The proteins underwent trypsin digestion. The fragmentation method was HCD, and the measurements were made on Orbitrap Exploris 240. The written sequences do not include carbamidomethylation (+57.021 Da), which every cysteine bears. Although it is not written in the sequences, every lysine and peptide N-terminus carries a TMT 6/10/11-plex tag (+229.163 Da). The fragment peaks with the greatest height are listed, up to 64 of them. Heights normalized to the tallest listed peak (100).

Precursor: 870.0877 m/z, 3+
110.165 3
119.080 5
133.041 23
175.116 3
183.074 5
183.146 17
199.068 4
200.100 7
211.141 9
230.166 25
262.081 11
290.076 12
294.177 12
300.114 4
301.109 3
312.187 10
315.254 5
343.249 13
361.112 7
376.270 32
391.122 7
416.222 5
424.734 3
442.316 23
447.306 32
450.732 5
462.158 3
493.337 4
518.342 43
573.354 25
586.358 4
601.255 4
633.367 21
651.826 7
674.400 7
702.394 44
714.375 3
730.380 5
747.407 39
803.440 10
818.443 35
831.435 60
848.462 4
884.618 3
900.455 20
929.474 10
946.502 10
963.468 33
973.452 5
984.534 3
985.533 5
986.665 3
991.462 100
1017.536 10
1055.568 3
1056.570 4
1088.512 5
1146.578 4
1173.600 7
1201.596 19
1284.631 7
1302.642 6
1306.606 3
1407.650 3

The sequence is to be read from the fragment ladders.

The precursor ion at m/z 870.0877 carries charge 3+, so its neutral mass is 2607.241 Da.

The y ladder begins at 19.018 (water plus a proton) and is read from the C-terminus:
y1 376.270: +357.252 = K(+229.16)
y2 447.306: +71.036 = A
y3 518.342: +71.036 = A
y4 633.367: +115.025 = D
y5 747.407: +114.040 = N
y6 818.443: +71.036 = A
y7 946.502: +128.059 = Q
y8 1017.536: +71.034 = A
y9 1146.578: +129.042 = E
y10 1306.606: +160.028 = C(+57.02)
y11 1407.650: +101.044 = T
From the final y ion to the whole peptide (MH+): 1200.60 = an open gap

Reading from the N-terminal end, the b series starts at a proton (1.007):
b1 343.249: +342.242 = L/I with the terminal +229.16
b2 442.316: +99.067 = V
b3 573.354: +131.038 = M
b4 702.394: +129.040 = E
b5 831.435: +129.041 = E
b6 991.462: +160.027 = C(+57.02)
b7 1088.512: +97.050 = P
b8 1201.596: +113.084 = L/I
b9 1302.642: +101.046 = T

matched_peptide = LVMEECPLTCEAQANDAAK; calculated_mass = 2607.275 Da. Telling L from I takes more than these masses.

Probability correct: 99%
Peaks accounted for: b6 991.46; b5 831.44; b4 702.39; y3 518.34; y5 747.41; y6 818.44; a6 963.47; y2 447.31; y1 376.27; b3 573.35; tag ion 230.17; immonium C(cam) 133.04; b2 442.32; y4 633.37; b8 1201.60; internal-PL-CO 183.15; b1 343.25; internal-EC 290.08; internal-PLT-H2O 294.18; internal-TC 262.08; y8 1017.54; internal-PLT 312.19; y7 946.50; a5 803.44; y7-NH3 929.47; internal-PL 211.14; internal-AQ 200.10; a8 1173.60; internal-CEA 361.11; a4 674.40; b9-H2O 1284.63; internal-TCE 391.12; b9 1302.64; y5-NH3 730.38; b6-H2O 973.45; a1 315.25; b7 1088.51; internal-PLTCE 601.26; y9 1146.58; y10 1306.61; internal-TCEA 462.16; y11 1407.65; internal-AND 301.11